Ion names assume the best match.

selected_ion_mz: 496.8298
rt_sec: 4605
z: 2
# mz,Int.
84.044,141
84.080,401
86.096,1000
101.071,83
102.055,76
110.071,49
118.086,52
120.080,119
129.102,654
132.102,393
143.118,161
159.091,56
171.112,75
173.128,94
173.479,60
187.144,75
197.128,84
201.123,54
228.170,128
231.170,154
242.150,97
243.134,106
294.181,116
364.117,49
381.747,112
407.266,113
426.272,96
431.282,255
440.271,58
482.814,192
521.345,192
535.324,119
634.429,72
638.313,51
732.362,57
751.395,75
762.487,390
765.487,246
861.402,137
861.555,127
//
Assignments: 132.102 is y1, 231.170 is y2, 765.487 is y7, 228.170 is b2, 521.345 is b5, 634.429 is b6, 762.487 is b7, 381.747 is b7++, 861.555 is b8, 431.282 is b8++, 197.128 is internal-VP, 242.150 is internal-LQ, 294.181 is internal-VPP, 407.266 is internal-PPVL, 535.324 is internal-PPVLQ, 84.044 is immonium Q-NH3, 84.080 is immonium K-NH3, 86.096 is immonium L/I, 101.071 is immonium Q
Proposed peptides:
#1 KVPPVLQVL 0.99
PTMs: none
Chemical formula: C48H85N11O11
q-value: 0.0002
Observed mass: 991.645 Da
Order not shown by the fragments: K1-V2, P3-V5

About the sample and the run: Organism of origin: Homo sapiens. Experimental condition: run type: fraction series; strain: SK-N-MC expressing HLA-A*02:01; material: cells; health: Ewing sarcoma; treatment: interferon gamma; dose: 100 IU/mL; time: 24 h; extract: HLA class I peptides (bb7.2 immunoprecipitation); fraction: 9. Measurement was carried out with no protease digestion. The fragmentation method was HCD, and the measurements were made on Orbitrap Fusion.